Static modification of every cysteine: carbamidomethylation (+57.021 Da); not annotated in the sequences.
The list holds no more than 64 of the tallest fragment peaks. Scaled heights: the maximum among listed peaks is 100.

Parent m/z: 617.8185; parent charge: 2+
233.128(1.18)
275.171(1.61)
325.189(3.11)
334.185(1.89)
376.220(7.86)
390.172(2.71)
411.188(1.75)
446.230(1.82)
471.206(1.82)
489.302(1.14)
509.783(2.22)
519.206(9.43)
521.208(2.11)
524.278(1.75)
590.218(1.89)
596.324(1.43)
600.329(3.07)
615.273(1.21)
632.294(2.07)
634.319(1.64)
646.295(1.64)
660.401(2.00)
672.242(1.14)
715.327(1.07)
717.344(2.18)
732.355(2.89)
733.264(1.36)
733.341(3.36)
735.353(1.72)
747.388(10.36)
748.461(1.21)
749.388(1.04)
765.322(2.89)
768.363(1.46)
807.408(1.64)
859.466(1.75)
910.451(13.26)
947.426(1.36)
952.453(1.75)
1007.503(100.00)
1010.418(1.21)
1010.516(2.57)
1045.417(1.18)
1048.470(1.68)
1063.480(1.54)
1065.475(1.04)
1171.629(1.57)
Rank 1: NIPYEEITQK
Conf.: 0.99
PTMs: none | Calculated mass: 1233.6241 Da | Protein match: Uncharacterized protein (SAMN05444388_11124, A0A1M5T826) | Position in protein: 55-64
Marked peaks: 275.171 = y2, 325.189 = b3, 376.220 = y3, 489.302 = y4, 519.206 = internal PYEE, 600.329 = y5-18, 632.294 = internal PYEEI, 733.341 = internal PYEEIT, 747.388 = y6, 910.451 = y7, 1007.503 = y8

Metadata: The sample comes from Flavobacterium johnsoniae. Cleaved with trypsin. Data acquired on timsTOF Pro.